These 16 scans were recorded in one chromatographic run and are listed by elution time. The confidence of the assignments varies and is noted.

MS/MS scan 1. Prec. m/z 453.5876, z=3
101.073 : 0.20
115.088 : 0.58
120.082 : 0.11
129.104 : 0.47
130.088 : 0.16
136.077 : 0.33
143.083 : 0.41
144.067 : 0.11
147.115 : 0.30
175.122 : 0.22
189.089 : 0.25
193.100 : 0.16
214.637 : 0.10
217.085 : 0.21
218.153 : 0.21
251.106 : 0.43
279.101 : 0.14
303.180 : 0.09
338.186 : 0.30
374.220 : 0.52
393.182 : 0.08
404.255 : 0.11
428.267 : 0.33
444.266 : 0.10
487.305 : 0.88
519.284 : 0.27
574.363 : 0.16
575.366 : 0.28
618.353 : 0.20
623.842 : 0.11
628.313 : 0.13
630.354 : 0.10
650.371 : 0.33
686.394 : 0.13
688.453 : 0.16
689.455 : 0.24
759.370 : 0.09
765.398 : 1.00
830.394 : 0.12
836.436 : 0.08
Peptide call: [+57.0215]-ANKQELVDSVAK - 50%; else ANK[+57.0215]QELVDSVAK - 15%; else ANKQE[+57.0215]LVDSVAK - 5%; else something else - 30%
The site of the modification is ambiguous.
Neutral mass: 1357.741 Da
Interpreted peaks under the best match: a1 101.073, y1-H2O 129.104, y1-NH3 130.088, y1 147.115, y2 218.153, y4 404.255, y5 519.284, y6 618.353, b5 628.313

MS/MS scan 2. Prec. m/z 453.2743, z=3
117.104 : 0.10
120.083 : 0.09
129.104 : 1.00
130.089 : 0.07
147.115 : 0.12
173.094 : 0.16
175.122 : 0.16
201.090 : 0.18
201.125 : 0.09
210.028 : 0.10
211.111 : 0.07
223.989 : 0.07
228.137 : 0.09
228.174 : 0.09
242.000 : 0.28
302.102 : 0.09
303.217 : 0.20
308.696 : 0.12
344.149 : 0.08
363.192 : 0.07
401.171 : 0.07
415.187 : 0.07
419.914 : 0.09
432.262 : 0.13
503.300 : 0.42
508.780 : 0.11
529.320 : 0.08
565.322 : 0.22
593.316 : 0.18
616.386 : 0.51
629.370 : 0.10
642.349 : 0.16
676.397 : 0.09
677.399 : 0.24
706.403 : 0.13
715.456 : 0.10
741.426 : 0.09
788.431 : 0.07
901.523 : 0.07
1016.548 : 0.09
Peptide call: VKIDDAVLAEKR at M+1 - 99%
Mods: none | Matched intensity: 53% | Neutral mass: 1356.801 Da (M+1 peak)
Interpreted peaks: internal AE-CO 173.094, y1 175.122, internal AE 201.090, b2 228.174, internal DDA 302.102, y2 303.217, y5^2 308.696, internal IDD 344.149, internal DDAV 401.171, internal IDDA 415.187, y11^3 419.914, y3 432.262, y4 503.300, y9^2 508.780, y10^2 565.322, y5 616.386, y11^2 629.370, b6 642.349, y6 715.456, b7 741.426, y8 901.523, y9 1016.548

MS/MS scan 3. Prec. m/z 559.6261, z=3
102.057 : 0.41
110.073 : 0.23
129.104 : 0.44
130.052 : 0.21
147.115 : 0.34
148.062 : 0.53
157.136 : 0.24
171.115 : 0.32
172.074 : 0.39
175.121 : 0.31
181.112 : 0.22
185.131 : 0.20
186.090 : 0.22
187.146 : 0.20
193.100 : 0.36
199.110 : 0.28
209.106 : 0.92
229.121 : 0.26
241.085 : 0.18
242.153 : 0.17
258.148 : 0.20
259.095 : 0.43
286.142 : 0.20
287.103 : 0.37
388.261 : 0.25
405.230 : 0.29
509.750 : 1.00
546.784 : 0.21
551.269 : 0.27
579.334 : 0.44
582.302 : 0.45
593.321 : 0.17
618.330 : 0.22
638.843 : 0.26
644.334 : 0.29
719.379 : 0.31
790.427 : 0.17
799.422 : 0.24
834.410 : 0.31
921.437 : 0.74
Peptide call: NGDIIAGEAEITHAHK at M+1 - 90%
Mods: none | Matched intensity: 27% | Neutral mass: 1675.856 Da (M+1 peak)
Interpreted peaks: imm E 102.057, imm H 110.073, y1-H2O 129.104, y1 147.115, b2 172.074, internal IAG 242.153, internal GDI 286.142, b3 287.103, y10^2 546.784, y11^2 582.302, y5 593.321, y12^2 638.843

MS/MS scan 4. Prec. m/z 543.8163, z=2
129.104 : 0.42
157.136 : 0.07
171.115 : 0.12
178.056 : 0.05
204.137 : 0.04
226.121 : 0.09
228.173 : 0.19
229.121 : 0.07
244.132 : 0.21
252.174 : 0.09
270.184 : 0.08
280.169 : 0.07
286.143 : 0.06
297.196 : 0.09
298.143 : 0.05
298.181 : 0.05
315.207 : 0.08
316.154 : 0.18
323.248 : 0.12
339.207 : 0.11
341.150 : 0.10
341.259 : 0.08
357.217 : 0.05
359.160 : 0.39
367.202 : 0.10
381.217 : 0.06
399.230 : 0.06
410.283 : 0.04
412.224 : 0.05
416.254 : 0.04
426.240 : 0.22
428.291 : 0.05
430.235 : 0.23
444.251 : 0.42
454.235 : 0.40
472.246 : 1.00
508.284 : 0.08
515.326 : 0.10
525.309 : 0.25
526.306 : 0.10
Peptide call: AISHNFVLGK at M+1 - 30%; else something else - 70%
Neutral mass: 1085.618 Da (M+1 peak)
Interpreted peaks: y1-H2O 129.104, a2 157.136, y2 204.137, y6^2 339.207

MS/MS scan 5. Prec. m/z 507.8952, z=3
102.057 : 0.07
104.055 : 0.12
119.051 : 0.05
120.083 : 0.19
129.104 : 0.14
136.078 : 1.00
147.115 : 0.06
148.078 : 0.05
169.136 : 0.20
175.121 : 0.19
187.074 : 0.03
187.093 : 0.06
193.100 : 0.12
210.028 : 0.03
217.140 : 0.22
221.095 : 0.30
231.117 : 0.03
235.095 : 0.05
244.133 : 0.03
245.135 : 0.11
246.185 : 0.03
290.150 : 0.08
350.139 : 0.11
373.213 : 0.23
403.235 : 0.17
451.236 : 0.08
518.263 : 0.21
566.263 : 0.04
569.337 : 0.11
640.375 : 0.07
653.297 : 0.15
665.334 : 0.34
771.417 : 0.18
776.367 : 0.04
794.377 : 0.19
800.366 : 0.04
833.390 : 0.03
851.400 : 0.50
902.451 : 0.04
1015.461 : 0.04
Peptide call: MMDKNTFSDFER at M+1 - 95%
Mods: none | Matched intensity: 17% | Neutral mass: 1520.664 Da (M+1 peak)
Interpreted peaks: imm E 102.057, imm M 104.055, imm F 120.083, y1 175.121, a2 235.095, y3 451.236, y4 566.263, y5 653.297, y6 800.366, y8 1015.461

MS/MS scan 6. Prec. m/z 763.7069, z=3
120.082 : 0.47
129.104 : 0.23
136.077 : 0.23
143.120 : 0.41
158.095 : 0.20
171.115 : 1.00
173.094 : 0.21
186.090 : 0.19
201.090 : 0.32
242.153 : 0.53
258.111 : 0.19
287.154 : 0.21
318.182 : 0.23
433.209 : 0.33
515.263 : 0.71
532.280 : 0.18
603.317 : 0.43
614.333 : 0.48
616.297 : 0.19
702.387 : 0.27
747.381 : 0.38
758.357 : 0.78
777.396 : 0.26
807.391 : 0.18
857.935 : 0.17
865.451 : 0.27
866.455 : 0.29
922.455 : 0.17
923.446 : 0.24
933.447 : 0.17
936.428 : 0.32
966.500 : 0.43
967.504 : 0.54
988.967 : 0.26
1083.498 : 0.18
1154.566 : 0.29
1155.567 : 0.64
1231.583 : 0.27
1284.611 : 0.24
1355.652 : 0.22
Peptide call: NNHIDNVEFVTADAPEQM[+15.9949]VK at M+2 - 50%; else something else - 50%
Neutral mass: 2288.099 Da (M+2 peak)
Interpreted peaks: imm F 120.082, y1-H2O 129.104, y6 747.381, y8 933.447, b8 936.428, b9 1083.498

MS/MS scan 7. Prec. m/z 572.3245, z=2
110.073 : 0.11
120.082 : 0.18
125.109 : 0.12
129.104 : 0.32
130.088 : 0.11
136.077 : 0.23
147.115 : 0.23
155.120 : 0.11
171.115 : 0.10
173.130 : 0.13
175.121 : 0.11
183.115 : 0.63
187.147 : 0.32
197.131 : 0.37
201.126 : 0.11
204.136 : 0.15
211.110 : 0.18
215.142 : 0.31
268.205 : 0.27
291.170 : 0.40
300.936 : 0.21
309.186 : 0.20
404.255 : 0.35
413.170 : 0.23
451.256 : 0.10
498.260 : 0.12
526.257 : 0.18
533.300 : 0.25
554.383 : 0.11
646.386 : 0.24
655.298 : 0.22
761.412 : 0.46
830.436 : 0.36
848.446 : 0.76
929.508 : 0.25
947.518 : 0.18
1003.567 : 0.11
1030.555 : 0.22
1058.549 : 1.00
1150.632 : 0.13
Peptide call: LTVS[-18.0106]DLELSGK - 45%; else LT[-18.0106]VSDLELSGK - 35%; else something else - 20%
The site of the modification is ambiguous.
Neutral mass: 1142.634 Da
Interpreted peaks under the best match: y1-H2O 129.104, y1-NH3 130.088, y1 147.115, internal TV-CO 173.130, internal TV-H2O 183.115, a2 187.147, b2-H2O 197.131, internal TV 201.126, y2 204.136, b2 215.142, y3 291.170, y4 404.255, b5 498.260, y5 533.300, y6 646.386, y7 761.412, y8 830.436, y9 929.508, y10 1030.555

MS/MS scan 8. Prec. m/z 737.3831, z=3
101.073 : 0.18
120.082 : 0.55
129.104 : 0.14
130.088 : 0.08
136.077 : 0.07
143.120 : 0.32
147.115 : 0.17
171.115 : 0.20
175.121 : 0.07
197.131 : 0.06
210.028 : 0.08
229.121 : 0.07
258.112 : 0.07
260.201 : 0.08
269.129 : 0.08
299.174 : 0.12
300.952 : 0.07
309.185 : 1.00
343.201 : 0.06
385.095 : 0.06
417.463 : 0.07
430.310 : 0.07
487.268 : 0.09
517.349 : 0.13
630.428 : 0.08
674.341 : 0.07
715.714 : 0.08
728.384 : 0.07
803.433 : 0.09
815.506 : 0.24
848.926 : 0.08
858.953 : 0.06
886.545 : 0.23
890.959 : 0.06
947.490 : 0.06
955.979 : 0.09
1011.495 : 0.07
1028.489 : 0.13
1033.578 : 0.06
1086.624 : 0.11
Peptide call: AVQEGDKDGGAFM[+15.9949]AGQISGLIK at M+2 - 90%
Mods: oxidation on M13 | Matched intensity: 53% | Neutral mass: 2209.127 Da (M+2 peak)
Interpreted peaks: imm Q 101.073, imm F 120.082, y1-H2O 129.104, y1-NH3 130.088, a2 143.120, y1 147.115, b2 171.115, internal QE 258.112, y2 260.201, b3 299.174, y4 430.310, y5 517.349, y6 630.428, y8 815.506, y9 886.545, y18^2 890.959, b11 1028.489, y10 1033.578

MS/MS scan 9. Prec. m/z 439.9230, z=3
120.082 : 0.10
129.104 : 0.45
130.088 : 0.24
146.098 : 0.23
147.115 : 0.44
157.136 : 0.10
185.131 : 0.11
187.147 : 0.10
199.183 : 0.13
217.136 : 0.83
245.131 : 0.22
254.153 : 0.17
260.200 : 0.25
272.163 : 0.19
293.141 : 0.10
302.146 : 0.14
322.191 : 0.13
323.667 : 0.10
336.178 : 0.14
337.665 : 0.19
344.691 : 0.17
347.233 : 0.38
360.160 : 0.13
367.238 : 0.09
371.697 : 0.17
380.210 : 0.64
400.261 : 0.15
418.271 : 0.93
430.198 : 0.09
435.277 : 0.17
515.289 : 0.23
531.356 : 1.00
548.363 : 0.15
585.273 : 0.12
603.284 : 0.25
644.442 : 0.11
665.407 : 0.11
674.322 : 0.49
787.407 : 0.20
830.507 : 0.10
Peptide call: [+26.0157]-AFDKDAIIASLK - 85%; else something else - 15%
Mods: an acetaldehyde adduct on the N-terminus | Matched intensity: 75% | Neutral mass: 1316.747 Da
Interpreted peaks: imm F 120.082, y1-H2O 129.104, y1-NH3 130.088, y1 147.115, internal AI-CO 157.136, internal AI 185.131, a2 217.136, b2 245.131, internal IAS-H2O 254.153, y2 260.200, internal IAS 272.163, b5-H2O^2 293.141, b5^2 302.146, b6^2 337.665, y3 347.233, b3 360.160, y4-H2O 400.261, y4 418.271, internal DKDA 430.198, y5 531.356, b5-H2O 585.273, b5 603.284, y6 644.442, b6 674.322, b7 787.407, y8 830.507

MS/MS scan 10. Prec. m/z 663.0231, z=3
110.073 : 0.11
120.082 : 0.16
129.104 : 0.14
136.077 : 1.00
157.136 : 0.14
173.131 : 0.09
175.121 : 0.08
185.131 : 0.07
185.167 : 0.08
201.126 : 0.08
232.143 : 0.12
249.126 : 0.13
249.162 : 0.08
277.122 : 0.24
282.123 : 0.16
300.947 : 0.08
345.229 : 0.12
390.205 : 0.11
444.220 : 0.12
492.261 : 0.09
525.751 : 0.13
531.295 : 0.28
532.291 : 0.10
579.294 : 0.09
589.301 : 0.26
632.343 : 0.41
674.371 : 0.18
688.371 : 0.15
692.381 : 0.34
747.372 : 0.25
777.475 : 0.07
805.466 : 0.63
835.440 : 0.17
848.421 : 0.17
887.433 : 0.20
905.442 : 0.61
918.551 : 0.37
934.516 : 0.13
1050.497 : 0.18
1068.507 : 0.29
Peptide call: SGHPISILLYGTDTGELGR at M+1 - 99%
Mods: none | Matched intensity: 75% | Neutral mass: 1986.047 Da (M+1 peak)
Interpreted peaks: imm H 110.073, imm Y 136.077, internal IS-CO 173.131, y1 175.121, internal IS 201.126, y2 232.143, b3 282.123, y3 345.229, y9-H2O^2 444.220, b5 492.261, y10-H2O^2 525.751, y5 531.295, b6 579.294, y6 632.343, b7-H2O 674.371, b7 692.381, y7 747.372, a8 777.475, b8 805.466, y8 848.421, y9-H2O 887.433, y9 905.442, b9 918.551, y10-H2O 1050.497, y10 1068.507

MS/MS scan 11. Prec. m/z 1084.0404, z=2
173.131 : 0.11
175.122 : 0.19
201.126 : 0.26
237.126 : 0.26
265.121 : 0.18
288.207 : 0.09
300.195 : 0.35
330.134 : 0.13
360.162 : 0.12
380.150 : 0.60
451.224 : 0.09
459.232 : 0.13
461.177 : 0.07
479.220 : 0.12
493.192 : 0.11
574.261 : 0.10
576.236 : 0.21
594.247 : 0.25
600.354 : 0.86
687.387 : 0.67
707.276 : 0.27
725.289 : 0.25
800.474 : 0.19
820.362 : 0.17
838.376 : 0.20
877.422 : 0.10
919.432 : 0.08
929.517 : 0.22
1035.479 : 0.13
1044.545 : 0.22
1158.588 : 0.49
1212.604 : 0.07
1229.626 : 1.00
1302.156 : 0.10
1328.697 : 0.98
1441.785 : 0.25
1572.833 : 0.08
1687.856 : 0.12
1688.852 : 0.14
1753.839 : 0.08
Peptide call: TYDVDMIVANDELSPSQIR at M+1 - 99%
Mods: none | Matched intensity: 90% | Neutral mass: 2166.066 Da (M+1 peak)
Interpreted peaks: internal LS-CO 173.131, y1 175.122, internal LS 201.126, a2 237.126, b2 265.121, y2 288.207, internal DVD 330.134, internal DMI 360.162, b3 380.150, a4 451.224, internal VDMI 459.232, internal DVDM 461.177, b4 479.220, b5-H2O 576.236, b5 594.247, y5 600.354, y6 687.387, b6-H2O 707.276, b6 725.289, y7 800.474, b7-H2O 820.362, b7 838.376, b8-H2O 919.432, y8 929.517, y9 1044.545, y10 1158.588, y11-NH3 1212.604, y11 1229.626, y12 1328.697, y13 1441.785, y14 1572.833, y15 1687.856, y15 13C 1688.852

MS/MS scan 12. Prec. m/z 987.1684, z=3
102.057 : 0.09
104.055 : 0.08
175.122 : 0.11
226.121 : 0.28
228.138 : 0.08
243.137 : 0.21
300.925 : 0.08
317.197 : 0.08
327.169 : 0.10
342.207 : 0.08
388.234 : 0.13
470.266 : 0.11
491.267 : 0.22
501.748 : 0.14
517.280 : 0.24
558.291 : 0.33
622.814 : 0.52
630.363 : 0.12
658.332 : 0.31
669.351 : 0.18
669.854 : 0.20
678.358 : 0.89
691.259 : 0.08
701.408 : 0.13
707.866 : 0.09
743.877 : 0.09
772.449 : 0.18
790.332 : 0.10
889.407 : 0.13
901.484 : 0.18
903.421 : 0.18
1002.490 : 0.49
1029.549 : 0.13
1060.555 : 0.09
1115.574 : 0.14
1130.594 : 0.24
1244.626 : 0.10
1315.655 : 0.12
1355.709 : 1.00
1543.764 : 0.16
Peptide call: IPDAEYDVVIEAVGMPQTQEAAIEAAAR at M+2 - 98%
Mods: none | Matched intensity: 73% | Neutral mass: 2958.483 Da (M+2 peak)
Interpreted peaks: imm E 102.057, imm M 104.055, y1 175.122, internal PQ 226.121, internal AVG 228.138, internal IE 243.137, y3 317.197, internal PQT 327.169, internal VIE 342.207, y4 388.234, y5 517.280, y6 630.363, y13-H2O^2 669.351, y13-H2O^2 13C 669.854, y13^2 678.358, y7 701.408, y14^2 743.877, y8 772.449, y9 901.484, b8 903.421, b9 1002.490, y10 1029.549, b10 1115.574, y11 1130.594, b11 1244.626, b12 1315.655, y13 1355.709, y15 1543.764

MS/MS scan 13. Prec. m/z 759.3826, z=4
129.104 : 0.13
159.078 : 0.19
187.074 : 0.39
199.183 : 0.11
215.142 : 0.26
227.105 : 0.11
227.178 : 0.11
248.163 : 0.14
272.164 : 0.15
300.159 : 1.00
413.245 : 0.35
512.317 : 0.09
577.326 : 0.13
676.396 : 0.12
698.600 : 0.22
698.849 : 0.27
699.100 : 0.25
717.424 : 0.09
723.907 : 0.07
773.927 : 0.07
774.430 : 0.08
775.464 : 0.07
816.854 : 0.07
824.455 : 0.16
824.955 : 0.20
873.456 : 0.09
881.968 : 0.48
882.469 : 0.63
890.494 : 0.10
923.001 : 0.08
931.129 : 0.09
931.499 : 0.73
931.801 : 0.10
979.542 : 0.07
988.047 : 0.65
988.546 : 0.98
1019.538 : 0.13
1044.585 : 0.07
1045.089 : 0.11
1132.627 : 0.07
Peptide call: ELPEIDDEFAKDVDEEVETLAELKEK at M+1 - 35%; else something else - 65%
Neutral mass: 3033.501 Da (M+1 peak)
Interpreted peaks: y1-H2O 129.104, a2 215.142, y6 717.424, y24^3 931.129

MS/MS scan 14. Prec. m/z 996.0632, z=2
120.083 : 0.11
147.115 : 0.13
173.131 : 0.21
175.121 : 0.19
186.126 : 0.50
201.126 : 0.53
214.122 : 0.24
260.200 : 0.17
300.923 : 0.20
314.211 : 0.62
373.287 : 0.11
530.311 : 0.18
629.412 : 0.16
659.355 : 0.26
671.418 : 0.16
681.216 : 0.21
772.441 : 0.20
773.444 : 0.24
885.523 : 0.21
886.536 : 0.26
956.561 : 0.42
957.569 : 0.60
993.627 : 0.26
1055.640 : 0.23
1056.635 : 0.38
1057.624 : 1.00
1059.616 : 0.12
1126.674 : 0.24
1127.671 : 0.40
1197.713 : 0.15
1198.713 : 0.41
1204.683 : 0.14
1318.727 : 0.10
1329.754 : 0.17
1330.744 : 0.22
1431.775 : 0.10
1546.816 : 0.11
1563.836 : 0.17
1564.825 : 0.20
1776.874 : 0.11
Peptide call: SIILGGMNFPM[+15.9949]ALNAAILK at M+1 - 90%
Mods: oxidation on M11 | Matched intensity: 37% | Neutral mass: 1990.112 Da (M+1 peak)
Interpreted peaks: imm F 120.083, y1 147.115, a2 173.131, b2 201.126, y2 260.200, b3 314.211, y3 373.287, y6 629.412, y10-CH4SO 993.627, y10 1057.624, y11 1204.683, y12 1318.727, b15 1546.816, y15 1563.836

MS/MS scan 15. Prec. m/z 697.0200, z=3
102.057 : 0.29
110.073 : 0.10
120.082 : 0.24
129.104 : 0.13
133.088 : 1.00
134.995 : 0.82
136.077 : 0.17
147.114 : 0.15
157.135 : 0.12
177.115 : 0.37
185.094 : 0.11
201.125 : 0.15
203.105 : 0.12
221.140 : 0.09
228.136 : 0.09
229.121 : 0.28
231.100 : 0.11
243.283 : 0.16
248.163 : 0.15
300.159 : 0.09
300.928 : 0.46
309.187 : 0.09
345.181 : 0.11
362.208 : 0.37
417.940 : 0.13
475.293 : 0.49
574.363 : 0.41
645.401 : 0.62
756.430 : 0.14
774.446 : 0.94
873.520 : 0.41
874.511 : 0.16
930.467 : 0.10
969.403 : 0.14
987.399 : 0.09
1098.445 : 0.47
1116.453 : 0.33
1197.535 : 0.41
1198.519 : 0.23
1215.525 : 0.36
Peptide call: ETLDEHFDEVVEAVLNTK at M+1 - 99%
Mods: none | Matched intensity: 63% | Neutral mass: 2088.038 Da (M+1 peak)
Interpreted peaks: a1 102.057, imm H 110.073, imm F 120.082, y1-H2O 129.104, y1 147.114, internal LD-CO 201.125, a2 203.105, internal LN 228.136, internal LD 229.121, b2 231.100, y2 248.163, internal VEA 300.159, y3-NH3 345.181, y3 362.208, y4 475.293, y5 574.363, y6 645.401, y7-H2O 756.430, y7 774.446, y8 873.520, b8-H2O 969.403, b9-H2O 1098.445, b9 1116.453, b10-H2O 1197.535, b10 1215.525

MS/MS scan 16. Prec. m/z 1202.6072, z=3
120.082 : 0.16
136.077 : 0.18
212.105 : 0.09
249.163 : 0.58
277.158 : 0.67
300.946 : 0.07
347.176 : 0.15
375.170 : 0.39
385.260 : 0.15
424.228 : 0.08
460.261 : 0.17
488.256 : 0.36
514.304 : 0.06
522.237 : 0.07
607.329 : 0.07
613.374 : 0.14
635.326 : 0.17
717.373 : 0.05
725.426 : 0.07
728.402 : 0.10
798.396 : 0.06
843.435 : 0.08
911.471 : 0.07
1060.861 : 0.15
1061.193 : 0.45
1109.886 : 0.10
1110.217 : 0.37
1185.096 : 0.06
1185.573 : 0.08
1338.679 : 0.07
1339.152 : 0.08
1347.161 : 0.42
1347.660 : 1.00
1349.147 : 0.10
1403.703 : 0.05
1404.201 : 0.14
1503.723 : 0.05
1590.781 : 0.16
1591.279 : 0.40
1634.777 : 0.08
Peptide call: YIFPGGYIPNIAEN[+0.9840]IGHIMNSSMQIDDVEPLR at M+1 - 65%; else YIFPGGYIPN[+0.9840]IAENIGHIMNSSMQIDDVEPLR at M+1 - 20%; else something else - 15%
Neutral mass: 3604.800 Da (M+1 peak)
Interpreted peaks under the best match: imm F 120.082, imm Y 136.077, internal PN 212.105, a2 249.163, b2 277.158, internal PGGY 375.170, y3 385.260, b3 424.228, internal YIPN 488.256, y4 514.304, a6 607.329, y5 613.374, b6 635.326, y6 728.402, b7 798.396, y7 843.435, b8 911.471, y29^3 1061.193, y30^3 1110.217, y21^2 1185.573, y24-NH3^2 1339.152, y24^2 1347.660, y25^2 1404.201, y13 1503.723, y29^2 1591.279, y14 1634.777

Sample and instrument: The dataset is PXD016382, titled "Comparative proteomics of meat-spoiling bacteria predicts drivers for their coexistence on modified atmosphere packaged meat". Recorded for this sample: material: bacterial cells; medium: meat simulation medium; time: exponential growth phase. For digestion, trypsin was used. Instrument used: Q Exactive HF-X. Fragmentation used: HCD.